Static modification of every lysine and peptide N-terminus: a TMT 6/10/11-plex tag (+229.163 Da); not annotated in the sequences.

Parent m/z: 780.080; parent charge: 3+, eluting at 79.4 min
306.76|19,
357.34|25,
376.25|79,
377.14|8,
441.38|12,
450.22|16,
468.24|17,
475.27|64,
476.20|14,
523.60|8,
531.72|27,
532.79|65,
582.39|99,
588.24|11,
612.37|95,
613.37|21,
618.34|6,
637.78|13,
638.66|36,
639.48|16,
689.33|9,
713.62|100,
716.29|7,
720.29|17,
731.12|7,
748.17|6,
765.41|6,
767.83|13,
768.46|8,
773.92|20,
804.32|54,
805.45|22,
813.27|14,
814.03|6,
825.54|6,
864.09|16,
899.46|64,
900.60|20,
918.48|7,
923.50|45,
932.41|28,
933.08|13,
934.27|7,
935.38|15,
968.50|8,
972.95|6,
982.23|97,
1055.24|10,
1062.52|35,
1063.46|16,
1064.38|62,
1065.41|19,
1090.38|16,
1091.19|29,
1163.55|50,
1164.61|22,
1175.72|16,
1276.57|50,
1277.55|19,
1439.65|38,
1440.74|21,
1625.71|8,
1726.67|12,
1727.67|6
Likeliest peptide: GPSFADMEVLYWTHVK [0.99]
Mods: only the fixed ones
Calculated mass: 2337.2233 Da
Explained intensity: 84%
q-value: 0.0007
From protein: Condensin-2 complex subunit H2 (NCAPH2, Q6IBW4)
Location: 383-398
Protein's organism: Homo sapiens
Measured neutral mass: 2337.218 Da
Fragment ions:
y3++: 306.76
y4++: 357.34
y1+: 376.25
y1+ isotope: 377.14
y5++: 450.22
y2+: 475.27
y2+ isotope: 476.20
b8-H2O++: 523.60
y6++: 531.72
b8++: 532.79
b9++: 582.39
y7++: 588.24
y3+: 612.37
y3+ isotope: 613.37
b4+: 618.34
y8++: 637.78
b10++: 638.66
b5+: 689.33
b11++: 720.29
y10++: 767.83
parent-H2O+++: 773.92
b6+: 804.32
b6+ isotope: 805.45
b12++: 813.27
y11++: 825.54
b13++: 864.09
y5+: 899.46
y5+ isotope: 900.60
b14-H2O++: 923.50
b14++: 932.41
b7+: 935.38
b15-H2O++: 972.95
b15++: 982.23
y6+: 1062.52
y6+ isotope: 1063.46
b8+: 1064.38
b8+ isotope: 1065.41
b9+: 1163.55
b9+ isotope: 1164.61
y7+: 1175.72
b10+: 1276.57
b10+ isotope: 1277.55
b11+: 1439.65
b11+ isotope: 1440.74
b12+: 1625.71
b13+: 1726.67
b13+ isotope: 1727.67

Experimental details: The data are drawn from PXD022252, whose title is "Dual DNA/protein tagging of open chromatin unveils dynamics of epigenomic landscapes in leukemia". The biological source of the sample is Homo sapiens. Sample conditions: material: nuclear lysate; extract: streptavidin enrichment of biotin-tagged chromatin proteins. The peptides result from digestion with trypsin. Instrument and fragmentation method: LTQ Orbitrap, CID. Fragment m/z values are accurate only to about 0.5.